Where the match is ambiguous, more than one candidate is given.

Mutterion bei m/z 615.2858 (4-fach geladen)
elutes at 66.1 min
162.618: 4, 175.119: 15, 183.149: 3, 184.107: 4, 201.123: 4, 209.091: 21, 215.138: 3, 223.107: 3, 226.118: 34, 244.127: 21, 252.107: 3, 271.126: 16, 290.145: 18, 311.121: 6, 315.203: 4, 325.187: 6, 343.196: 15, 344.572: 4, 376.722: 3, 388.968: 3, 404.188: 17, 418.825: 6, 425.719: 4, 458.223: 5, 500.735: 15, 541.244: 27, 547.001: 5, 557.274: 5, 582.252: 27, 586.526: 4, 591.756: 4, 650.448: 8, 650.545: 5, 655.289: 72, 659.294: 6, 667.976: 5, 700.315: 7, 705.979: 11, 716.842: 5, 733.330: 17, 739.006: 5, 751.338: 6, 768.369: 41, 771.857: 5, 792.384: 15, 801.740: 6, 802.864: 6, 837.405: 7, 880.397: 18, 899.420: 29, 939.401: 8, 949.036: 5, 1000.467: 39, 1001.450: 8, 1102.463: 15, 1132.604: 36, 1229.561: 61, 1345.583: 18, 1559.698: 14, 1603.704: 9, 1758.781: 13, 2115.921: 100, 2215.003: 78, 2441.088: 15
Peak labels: y17 (2115.921); y18 (2215.003); y5 (655.289); precursor²⁺ (1229.561); y6 (768.369); y8 (1000.467); b2-H2O (226.118); y7 (899.420); y4 (541.244); b2 (244.127); y2 (290.145); b11 (1345.583); y3 (404.188); y4²⁺ (271.126); y1 (175.119); y8²⁺ (500.735); b3 (343.196); b13 (1559.698); y14 (1758.781); y17³⁺ (705.979); y13-H2O (1603.704); b7 (837.405); y6-NH3 (751.338); b3-H2O (325.187); y18³⁺ (739.006); b13-NH3²⁺ (771.857); y9²⁺ (557.274); b4 (458.223); b10²⁺ (591.756); y19⁴⁺ (586.526); a3 (315.203); int NH (252.107); int IT (215.138)
Peptide call: DKVDLEHQC[Carbamidomethyl]GYITMLNHNN[Deamidated]R - probable, 95%
Explained intensity: 72%
Cleavages seen: 16 of 19
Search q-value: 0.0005
Observed mass: 2457.114 Da

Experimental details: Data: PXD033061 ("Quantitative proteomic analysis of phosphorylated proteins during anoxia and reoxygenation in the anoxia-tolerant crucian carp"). This one is from Carassius carassius. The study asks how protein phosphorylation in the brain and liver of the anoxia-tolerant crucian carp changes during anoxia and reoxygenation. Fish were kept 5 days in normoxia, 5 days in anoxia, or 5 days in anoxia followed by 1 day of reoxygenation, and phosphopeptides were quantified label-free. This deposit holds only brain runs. Recorded for this sample: material: brain; extract: phosphopeptides (TiO2 enrichment). Enzymatic digestion was performed using trypsin. The peptides were measured on Q Exactive.